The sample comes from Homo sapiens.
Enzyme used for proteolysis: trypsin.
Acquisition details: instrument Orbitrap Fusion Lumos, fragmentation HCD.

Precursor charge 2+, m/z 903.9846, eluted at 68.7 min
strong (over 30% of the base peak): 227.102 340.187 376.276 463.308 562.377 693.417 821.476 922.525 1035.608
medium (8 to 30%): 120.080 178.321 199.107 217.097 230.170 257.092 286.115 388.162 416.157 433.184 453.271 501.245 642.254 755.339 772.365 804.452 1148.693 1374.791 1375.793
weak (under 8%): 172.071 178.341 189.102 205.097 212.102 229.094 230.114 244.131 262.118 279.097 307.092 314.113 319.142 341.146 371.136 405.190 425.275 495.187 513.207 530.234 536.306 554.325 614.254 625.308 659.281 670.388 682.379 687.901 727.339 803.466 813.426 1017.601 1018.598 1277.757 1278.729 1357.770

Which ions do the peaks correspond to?
  922.525 y6
  463.308 y2
  693.417 y4
  562.377 y3
  340.187 int. PEL
  227.102 int. PE
  1035.608 y7
  821.476 y5
  376.276 y1
  230.170 intact tag
  416.157 b5-NH3
  1148.693 y8
  642.254 b7-NH3
  804.452 y5-NH3
  433.184 b5
  1374.791 y10
  453.271 int. PELL
  199.107 int. PE-CO
  286.115 int. GGGN
  120.080 F immonium
  772.365 b8
  755.339 b8-NH3
  262.118 b3
  229.094 int. GGN
  319.142 b4
  803.466 y5-H2O
  513.207 b6-NH3
  341.146 int. NPE
  659.281 b7
  230.114 int. TQ
  205.097 b2
  212.102 int. NP
  405.190 a5
  1017.601 y7-H2O
  1357.770 y10-NH3
  687.901 y10²⁺
  530.234 b6
  682.379 int. PELLTQ
  172.071 int. GN

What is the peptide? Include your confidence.
FGGGNPELLTQMVSK[TMT6plex] (secure, 99%)

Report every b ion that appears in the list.
b2, b3, b4, b5, b6, b7 and b8.

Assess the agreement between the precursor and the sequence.
Expected m/z 903.9847; deviation -0.1 ppm.

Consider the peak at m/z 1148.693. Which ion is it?
The peak at m/z 1148.693 is assigned to y8, which represents the last 8 residues (LLTQMVSK), charge 1+.

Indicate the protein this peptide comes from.
Trifunctional enzyme subunit alpha, mitochondrial (HADHA, P40939), residues 611 to 625.